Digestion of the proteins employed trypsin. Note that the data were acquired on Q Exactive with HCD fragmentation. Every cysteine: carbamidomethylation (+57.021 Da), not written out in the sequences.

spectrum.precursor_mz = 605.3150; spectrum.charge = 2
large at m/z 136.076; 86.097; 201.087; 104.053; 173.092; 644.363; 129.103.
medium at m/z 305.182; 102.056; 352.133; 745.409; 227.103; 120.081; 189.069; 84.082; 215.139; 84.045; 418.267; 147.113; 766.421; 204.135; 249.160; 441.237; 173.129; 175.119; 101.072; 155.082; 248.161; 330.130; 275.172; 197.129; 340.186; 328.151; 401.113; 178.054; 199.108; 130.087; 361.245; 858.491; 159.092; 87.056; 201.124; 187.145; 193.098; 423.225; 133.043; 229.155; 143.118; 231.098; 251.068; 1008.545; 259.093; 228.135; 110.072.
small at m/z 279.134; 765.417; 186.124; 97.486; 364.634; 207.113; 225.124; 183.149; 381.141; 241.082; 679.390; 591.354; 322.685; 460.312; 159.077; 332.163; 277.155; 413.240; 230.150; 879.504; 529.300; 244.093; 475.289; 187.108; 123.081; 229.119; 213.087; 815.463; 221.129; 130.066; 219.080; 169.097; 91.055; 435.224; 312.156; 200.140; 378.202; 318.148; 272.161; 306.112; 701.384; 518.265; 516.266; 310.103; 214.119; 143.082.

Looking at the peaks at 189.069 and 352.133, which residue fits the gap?
With a residue mass of 163.063, tyrosine (Y) matches the gap of 163.064.

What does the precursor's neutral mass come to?
First m/z − 1.00728, then × 2: 1208.615 Da.

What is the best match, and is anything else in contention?
* MGYITPEITGK (confidence 99%)

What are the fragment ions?
147.113 [y1], 204.135 [y2], 305.182 [y3], 418.267 [y4], 644.363 [y6], 322.685 [y6++], 745.409 [y7], 858.491 [y8], 189.069 [b2], 352.133 [b3], 129.103 [y1-H2O], 130.087 [y1-NH3], 186.124 [y2-H2O], 187.108 [y2-NH3], 529.300 [y5-H2O], 272.161 [internal ITG], 328.151 [internal TPE], 340.186 [internal PEI], 378.202 [internal YIT], 435.224 [internal GYIT], 441.237 [internal ITPE], 84.045 [imm E-H2O], 84.082 [imm K-NH3], 86.097 [imm L/I], 102.056 [imm E], 104.053 [imm M], 136.076 [imm Y]

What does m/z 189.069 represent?
The peak at m/z 189.069 comes from b2, that is, the first 2 residues (MG), charge 1+.

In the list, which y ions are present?
y1, y2, y3, y4, y6, y7 and y8.

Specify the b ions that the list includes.
b2 and b3.

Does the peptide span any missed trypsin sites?
Missed sites: 0.